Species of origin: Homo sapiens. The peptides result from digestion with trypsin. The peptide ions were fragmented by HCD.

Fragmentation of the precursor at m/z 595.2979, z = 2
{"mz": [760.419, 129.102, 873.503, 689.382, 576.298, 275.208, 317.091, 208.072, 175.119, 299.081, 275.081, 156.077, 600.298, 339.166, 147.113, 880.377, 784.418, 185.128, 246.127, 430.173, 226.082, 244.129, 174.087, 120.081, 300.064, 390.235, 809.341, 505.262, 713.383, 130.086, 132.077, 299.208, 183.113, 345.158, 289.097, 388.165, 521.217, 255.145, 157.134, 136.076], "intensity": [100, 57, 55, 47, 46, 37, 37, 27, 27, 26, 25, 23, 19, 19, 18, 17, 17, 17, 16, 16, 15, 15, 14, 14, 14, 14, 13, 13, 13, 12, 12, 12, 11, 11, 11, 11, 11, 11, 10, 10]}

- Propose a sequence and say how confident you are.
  {"(+42.01)-NC(+57.02)LALADDKK": "very high"}

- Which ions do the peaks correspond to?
  129.102	y1-H2O
130.086	y1-NH3
147.113	y1
157.134	int LA-CO
185.128	int LA
244.129	int DK
275.208	y2
289.097	a2
299.081	b2-H2O
300.064	b2-NH3
317.091	b2
345.158	int C(+57.02)LA
390.235	y3
430.173	b3
505.262	y4
576.298	y5
689.382	y6
760.419	y7
873.503	y8